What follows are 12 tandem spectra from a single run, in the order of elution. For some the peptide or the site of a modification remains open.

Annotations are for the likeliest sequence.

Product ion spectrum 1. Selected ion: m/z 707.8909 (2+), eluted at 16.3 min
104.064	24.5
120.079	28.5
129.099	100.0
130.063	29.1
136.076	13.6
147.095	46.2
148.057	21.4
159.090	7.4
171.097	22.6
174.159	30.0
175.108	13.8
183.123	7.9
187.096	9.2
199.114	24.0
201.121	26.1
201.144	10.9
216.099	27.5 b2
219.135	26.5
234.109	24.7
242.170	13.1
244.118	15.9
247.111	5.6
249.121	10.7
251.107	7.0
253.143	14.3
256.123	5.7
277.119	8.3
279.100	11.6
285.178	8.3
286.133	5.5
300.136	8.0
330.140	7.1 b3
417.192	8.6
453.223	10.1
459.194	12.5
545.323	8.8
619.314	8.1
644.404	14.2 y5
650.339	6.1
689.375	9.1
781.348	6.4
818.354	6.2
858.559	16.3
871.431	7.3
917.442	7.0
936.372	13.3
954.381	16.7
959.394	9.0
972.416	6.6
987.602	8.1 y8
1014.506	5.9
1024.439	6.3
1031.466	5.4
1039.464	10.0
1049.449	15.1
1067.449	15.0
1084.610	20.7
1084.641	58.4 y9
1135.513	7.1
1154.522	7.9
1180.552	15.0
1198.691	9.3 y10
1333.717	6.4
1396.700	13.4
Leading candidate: TNNPETLVELRK selected as M+1
Confidence in the match: 70%
Competing matches: something else 30%

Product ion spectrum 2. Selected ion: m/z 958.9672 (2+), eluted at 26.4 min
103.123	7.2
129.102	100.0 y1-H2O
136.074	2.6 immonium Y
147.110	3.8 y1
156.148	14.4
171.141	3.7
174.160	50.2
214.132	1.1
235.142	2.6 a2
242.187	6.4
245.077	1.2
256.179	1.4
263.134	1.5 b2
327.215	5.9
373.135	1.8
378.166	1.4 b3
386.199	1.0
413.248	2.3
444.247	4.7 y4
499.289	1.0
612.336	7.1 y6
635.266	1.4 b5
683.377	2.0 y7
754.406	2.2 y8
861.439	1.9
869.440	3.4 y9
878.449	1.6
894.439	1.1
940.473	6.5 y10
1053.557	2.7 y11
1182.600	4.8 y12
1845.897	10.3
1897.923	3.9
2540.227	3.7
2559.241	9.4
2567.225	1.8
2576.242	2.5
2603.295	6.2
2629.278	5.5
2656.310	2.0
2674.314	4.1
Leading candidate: YVDEQVELADAAPAPEAK selected as M+1
Confidence in the match: 99%
Modifications: none
Matched intensity: 49%
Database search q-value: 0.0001
Order not shown by the fragments: Y1-V2, E4-Q5, P13-A14, P15-A17

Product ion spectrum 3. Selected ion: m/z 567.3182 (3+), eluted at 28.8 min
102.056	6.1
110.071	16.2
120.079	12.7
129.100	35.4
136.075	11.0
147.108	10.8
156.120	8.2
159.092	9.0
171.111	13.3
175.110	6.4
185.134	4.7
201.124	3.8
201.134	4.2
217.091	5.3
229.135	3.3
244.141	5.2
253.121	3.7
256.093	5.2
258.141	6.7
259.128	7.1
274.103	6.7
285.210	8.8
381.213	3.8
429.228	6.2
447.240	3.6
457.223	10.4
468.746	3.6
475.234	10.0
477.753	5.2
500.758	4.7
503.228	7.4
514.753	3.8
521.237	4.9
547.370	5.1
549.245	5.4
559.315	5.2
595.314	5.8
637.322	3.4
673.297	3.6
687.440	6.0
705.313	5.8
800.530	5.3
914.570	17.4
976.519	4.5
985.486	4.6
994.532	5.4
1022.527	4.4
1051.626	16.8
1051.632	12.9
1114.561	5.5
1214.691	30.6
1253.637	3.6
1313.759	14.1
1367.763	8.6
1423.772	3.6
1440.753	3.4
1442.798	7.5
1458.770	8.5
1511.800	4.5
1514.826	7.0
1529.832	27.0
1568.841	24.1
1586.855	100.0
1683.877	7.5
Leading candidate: unknown

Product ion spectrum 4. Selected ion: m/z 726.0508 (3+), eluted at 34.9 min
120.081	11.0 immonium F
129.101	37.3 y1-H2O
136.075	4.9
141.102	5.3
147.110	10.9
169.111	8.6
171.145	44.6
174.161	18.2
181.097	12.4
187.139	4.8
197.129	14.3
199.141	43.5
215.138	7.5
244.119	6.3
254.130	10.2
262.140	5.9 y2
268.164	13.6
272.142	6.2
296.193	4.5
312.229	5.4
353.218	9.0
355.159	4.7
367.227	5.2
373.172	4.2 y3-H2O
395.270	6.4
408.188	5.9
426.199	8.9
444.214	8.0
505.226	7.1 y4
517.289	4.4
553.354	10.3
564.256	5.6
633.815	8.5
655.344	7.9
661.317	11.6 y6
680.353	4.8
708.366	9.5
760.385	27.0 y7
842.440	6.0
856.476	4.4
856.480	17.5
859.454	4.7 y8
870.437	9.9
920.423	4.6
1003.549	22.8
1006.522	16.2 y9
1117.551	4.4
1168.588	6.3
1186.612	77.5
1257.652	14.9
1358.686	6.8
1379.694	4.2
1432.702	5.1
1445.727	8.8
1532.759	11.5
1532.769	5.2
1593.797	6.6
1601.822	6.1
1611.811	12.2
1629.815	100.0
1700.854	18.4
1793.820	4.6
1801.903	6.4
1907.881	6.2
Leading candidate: VIITAPSADAPMFVVGVNEDK selected as M+3
Confidence in the match: 90%
Modifications: none
Matched intensity: 15%
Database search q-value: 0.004
Order not shown by the fragments: V1-M12, G16-V17, N18-E19, D20-K21

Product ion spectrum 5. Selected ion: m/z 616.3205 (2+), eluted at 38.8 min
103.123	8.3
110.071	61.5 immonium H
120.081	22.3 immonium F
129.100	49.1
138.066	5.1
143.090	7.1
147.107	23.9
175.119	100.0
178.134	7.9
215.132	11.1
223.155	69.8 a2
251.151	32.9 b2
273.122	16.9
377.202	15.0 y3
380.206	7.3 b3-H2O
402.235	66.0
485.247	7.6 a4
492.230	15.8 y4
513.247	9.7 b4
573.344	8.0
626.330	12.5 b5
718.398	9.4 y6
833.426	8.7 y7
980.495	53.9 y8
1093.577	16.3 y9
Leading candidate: HIFDLIDTEK selected as M+1
Confidence in the match: 99%
Modifications: none
Matched intensity: 53%
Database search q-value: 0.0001
Order not shown by the fragments: T8-K10

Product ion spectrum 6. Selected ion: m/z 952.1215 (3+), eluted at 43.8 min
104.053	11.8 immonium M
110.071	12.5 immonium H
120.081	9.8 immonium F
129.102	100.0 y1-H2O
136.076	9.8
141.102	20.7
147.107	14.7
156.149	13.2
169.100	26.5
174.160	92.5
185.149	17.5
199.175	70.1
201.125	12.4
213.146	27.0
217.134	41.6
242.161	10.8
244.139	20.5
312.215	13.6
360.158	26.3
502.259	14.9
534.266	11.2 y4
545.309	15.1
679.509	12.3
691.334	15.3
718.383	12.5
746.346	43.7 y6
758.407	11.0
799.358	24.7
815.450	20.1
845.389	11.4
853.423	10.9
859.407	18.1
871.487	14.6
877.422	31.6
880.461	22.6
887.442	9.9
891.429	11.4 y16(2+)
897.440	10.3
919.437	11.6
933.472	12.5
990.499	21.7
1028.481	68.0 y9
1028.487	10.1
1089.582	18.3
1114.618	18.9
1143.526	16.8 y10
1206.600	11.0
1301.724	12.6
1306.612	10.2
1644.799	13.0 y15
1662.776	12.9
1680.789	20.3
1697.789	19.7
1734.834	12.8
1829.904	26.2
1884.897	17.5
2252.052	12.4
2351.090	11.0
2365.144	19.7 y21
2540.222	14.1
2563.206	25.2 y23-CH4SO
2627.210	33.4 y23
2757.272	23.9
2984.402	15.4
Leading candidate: LIDM[Oxidation]DQIQVHPTGFVDPANPDSNWK selected as M+1
Confidence in the match: 85%
Competing matches: something else 15%
Modifications: oxidation on M4
Matched intensity: 28%
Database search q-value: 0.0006
Order not shown by the fragments: D3-M4, D5-V9, P11-V15, P17-N19, P20-D21, S22-K25

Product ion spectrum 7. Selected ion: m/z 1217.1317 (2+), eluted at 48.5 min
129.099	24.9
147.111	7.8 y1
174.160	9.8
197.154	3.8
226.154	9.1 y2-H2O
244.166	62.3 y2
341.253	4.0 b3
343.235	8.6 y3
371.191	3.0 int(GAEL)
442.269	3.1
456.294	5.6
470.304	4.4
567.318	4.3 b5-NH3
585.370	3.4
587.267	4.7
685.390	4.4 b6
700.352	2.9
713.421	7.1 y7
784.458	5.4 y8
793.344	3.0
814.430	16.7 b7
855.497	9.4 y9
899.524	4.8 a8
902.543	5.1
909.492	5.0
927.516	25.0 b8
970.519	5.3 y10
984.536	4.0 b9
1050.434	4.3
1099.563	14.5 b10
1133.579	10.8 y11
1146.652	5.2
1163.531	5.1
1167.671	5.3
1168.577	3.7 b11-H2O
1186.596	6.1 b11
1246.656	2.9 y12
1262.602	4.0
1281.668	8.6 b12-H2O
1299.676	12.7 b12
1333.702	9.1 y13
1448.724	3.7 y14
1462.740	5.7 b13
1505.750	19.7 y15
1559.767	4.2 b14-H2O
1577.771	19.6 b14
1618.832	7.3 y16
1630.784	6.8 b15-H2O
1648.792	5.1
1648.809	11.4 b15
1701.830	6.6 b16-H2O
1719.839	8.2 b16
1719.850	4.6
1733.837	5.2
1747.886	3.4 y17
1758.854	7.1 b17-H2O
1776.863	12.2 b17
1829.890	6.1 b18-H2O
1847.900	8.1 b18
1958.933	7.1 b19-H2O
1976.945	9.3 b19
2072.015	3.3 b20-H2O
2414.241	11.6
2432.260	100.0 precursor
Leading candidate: KVLENTEIGDSIYDAAGAELVPK selected as M+1
Confidence in the match: 99%
Modifications: none
Matched intensity: 80%
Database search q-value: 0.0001
Order not shown by the fragments: K1-L3, E4-T6

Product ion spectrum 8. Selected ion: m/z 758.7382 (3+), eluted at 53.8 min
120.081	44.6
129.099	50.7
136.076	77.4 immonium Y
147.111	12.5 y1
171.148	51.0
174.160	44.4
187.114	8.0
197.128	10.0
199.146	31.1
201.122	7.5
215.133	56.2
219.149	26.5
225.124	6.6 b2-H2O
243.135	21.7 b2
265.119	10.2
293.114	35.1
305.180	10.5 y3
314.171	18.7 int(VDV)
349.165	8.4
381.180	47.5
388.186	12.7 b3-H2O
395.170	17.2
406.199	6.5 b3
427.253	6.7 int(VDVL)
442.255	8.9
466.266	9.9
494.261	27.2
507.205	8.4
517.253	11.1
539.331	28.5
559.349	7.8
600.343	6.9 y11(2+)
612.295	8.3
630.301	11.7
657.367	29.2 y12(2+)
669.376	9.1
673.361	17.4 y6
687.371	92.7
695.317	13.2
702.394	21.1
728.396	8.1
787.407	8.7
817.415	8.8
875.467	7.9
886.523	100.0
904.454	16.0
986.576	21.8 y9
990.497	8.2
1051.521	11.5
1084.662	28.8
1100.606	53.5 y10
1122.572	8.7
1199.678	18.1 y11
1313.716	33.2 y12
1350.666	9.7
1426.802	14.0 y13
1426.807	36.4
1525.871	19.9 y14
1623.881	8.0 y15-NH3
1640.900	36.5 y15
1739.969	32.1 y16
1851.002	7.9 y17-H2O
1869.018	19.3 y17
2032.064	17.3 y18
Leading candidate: ELYEVDVLNVNTLVRPN[Deamidated]GTK
Confidence in the match: 95%
Modifications: deamidation on N17
Matched intensity: 35%
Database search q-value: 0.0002
Order not shown by the fragments: E1-L2, T12-V14, R15-N17, G18-T19

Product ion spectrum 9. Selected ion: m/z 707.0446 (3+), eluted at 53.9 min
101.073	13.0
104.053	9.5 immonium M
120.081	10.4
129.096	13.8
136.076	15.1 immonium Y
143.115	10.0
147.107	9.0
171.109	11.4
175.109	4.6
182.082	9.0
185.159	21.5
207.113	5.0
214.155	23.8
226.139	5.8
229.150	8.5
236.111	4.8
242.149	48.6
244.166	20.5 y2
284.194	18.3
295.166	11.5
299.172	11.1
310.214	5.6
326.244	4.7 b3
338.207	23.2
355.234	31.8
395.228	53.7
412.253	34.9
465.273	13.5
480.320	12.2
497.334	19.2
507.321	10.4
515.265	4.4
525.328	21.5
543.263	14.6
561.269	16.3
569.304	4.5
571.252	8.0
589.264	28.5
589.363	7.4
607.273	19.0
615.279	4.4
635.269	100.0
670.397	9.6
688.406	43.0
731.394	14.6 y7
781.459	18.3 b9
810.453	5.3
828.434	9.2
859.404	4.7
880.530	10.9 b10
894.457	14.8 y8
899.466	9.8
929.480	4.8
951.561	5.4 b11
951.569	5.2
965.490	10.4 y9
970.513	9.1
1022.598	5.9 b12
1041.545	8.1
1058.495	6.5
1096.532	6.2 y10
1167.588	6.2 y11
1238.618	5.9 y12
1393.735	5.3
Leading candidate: IVLAGGAQAVAAMAYGTETVPK selected as M+1
Confidence in the match: 90%
Modifications: none
Matched intensity: 16%
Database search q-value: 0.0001
Order not shown by the fragments: I1-L3, A4-A9, G16-V20, P21-K22

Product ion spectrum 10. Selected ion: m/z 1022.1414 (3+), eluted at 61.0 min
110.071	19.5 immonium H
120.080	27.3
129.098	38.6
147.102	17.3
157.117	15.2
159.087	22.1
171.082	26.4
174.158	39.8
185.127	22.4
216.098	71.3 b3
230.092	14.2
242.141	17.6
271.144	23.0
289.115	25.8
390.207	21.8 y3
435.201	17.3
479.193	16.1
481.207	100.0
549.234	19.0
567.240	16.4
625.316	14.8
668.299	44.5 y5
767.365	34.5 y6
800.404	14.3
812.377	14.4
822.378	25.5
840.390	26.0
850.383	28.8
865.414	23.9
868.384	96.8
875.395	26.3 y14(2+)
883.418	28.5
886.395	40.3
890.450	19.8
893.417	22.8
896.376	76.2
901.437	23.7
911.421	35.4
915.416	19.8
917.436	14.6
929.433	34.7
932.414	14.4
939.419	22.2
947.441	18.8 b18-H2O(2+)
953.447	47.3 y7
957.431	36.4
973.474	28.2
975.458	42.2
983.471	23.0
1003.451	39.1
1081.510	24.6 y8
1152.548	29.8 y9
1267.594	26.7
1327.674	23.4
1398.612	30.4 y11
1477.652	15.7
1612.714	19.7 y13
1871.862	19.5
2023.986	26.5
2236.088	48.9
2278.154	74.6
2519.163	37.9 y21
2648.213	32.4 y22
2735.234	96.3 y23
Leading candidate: SGALSENDNLVTLHDVMDAQWVYDNTR selected as M+1
Confidence in the match: 90%
Modifications: none
Matched intensity: 28%
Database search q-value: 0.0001
Order not shown by the fragments: S1-A3, N7-L13, D15-V16, M17-D18, Y23-D24, N25-R27

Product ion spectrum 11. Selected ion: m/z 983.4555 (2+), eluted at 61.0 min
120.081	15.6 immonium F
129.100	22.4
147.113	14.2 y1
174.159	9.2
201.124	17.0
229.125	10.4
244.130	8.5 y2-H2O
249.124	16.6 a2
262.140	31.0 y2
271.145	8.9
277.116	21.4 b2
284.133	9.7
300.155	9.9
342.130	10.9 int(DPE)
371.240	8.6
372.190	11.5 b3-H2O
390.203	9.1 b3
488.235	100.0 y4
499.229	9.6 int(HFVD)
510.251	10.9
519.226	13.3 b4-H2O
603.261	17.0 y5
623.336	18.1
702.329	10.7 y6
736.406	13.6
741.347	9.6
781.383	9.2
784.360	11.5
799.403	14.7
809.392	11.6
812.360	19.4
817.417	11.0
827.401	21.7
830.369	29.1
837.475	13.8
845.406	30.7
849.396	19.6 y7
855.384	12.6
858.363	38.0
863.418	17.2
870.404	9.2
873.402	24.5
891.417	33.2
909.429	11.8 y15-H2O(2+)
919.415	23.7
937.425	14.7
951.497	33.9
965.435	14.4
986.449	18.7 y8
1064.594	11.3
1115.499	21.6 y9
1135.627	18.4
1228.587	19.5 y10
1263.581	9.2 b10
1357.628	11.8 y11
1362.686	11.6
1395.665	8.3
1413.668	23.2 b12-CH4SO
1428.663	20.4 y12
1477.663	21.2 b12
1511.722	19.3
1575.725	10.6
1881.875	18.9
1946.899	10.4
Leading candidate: EFLM[Oxidation]AEIEHFVDPEDK selected as M+1
Confidence in the match: 99%
Modifications: oxidation on M4
Matched intensity: 42%
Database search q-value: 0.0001
Order not shown by the fragments: E1-F2, P13-E14

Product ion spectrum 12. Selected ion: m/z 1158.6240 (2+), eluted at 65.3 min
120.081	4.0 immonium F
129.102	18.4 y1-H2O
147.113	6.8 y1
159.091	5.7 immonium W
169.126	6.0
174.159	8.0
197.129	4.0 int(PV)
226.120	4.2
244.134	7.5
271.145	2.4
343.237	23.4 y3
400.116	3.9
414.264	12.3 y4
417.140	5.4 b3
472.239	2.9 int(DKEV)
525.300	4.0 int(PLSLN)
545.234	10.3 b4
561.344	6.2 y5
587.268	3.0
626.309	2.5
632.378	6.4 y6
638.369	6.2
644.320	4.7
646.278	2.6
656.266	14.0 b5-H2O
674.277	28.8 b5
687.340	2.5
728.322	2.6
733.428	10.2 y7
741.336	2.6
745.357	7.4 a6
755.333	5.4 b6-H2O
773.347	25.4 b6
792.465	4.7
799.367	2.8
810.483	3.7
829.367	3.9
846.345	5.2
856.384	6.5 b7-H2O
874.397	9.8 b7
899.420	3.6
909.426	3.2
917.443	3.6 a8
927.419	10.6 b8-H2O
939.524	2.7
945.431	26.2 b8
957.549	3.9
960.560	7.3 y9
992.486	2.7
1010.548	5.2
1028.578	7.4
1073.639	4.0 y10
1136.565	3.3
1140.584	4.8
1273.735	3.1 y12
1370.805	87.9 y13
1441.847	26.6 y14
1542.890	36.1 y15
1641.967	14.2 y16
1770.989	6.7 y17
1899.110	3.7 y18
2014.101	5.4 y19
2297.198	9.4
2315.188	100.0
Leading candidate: WDDKEVTAPLSLNITAFAPVK selected as M+1
Confidence in the match: 99%
Modifications: none
Matched intensity: 67%
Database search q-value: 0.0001
Order not shown by the fragments: W1-D2, L10-S11, N13-I14, P19-V20

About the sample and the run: Digest: trypsin.